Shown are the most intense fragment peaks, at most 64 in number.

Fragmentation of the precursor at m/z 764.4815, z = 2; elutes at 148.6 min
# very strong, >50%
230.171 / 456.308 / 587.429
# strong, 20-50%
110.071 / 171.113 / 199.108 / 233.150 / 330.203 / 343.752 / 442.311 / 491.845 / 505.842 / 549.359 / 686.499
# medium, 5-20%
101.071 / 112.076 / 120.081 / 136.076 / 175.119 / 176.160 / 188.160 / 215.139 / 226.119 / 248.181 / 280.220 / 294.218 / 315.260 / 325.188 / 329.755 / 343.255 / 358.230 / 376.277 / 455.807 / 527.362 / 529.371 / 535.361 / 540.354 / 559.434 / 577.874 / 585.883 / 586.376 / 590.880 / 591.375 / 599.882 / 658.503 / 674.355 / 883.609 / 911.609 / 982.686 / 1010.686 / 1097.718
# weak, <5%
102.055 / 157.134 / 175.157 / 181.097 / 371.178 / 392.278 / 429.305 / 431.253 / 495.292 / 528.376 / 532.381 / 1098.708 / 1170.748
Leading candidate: (tmt)-K(tmt)VPQVSTPTL (0.99)
Molecular formula: C64[13C]8H124N14[15N]2O19
Mass error: +3.1 ppm
Explained intensity: 47%
Neutral mass: 1526.948 Da
Termini: one end was not made by the enzyme
Residues whose order the peaks leave open: P3-Q4, T9-L10
Peaks accounted for: 101.071 (imm(Q)); 215.139 (y2-H2O); 230.171 (whole tag); 233.150 (y2); 325.188 (VPQ internal); 330.203 (y3); 431.253 (y4); 505.842 (b5^2); 540.354 (b6-H2O^2); 549.359 (b6^2); 559.434 (a1); 587.429 (b1); 590.880 (b7-H2O^2); 591.375 (b7-NH3^2); 599.882 (b7^2); 658.503 (a2); 686.499 (b2); 883.609 (a4); 911.609 (b4); 982.686 (a5); 1010.686 (b5); 1097.718 (b6)

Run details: In terms of species, the sample is from Mus musculus. Recorded for this sample: strain: C3H/10T1/2; material: cell lysate; extract: 4xS1m aptamer RNA pulldown, RNase A eluate. Digestion enzyme: trypsin. Note that the data were acquired on LTQ Orbitrap Elite with HCD fragmentation.